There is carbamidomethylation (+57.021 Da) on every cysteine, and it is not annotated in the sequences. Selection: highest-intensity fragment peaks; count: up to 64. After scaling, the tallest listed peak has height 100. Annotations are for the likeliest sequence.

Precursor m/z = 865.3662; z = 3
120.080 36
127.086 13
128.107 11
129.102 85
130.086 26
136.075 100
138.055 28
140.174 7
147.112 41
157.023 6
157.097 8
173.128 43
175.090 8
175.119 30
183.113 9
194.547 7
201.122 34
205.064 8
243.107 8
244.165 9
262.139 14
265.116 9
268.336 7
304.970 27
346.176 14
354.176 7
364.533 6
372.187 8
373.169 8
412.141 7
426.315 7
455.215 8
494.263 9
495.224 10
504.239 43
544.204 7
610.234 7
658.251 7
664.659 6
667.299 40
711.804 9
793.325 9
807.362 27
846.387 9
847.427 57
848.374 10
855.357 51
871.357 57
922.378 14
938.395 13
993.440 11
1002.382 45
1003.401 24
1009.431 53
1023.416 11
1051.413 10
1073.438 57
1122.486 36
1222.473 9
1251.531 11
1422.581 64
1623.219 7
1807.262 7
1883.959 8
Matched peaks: 136.075: imm(Y), 129.102: y1-H2O, 1422.581: b13, 1073.438: y9, 871.357: y7, 1009.431: y9-CH4SO, 504.239: y4, 173.128: a2, 147.112: y1, 667.299: y5, 1122.486: b9, 120.080: imm(F), 201.122: b2, 807.362: y7-CH4SO, 130.086: y1-NH3, 346.176: b3-H2O, 262.139: y2, 938.395: y8-CH4SO, 993.440: b8, 1251.531: b10, 495.224: b4, 711.804: b13^2, 265.116: int. TY, 846.387: b7, 183.113: b2-H2O, 205.064: int. GM[Oxidation], 157.097: int. GV, 373.169: y3-NH3, 243.107: int. NQ, 372.187: y3-H2O
Likeliest peptide: VTYMVHDFEEGGGVAMGM[Oxidation]YNQDK
Probability: 75%
Other possibilities: VTYMVHDFEEGGGVAM[Oxidation]GMYNQDK (25%)
Too few site-determining ions to place the modification firmly.
Protein's organism: Mus musculus | Measured neutral mass: 2593.077 Da

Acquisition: The origin of the sample is Mus musculus. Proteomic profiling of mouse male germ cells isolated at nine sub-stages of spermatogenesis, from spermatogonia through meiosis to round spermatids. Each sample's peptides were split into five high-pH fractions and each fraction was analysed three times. Sample conditions: material: male germ cells; fraction: fraction 2. Protein cleavage by trypsin. Spectra were recorded on Q Exactive HF using HCD fragmentation.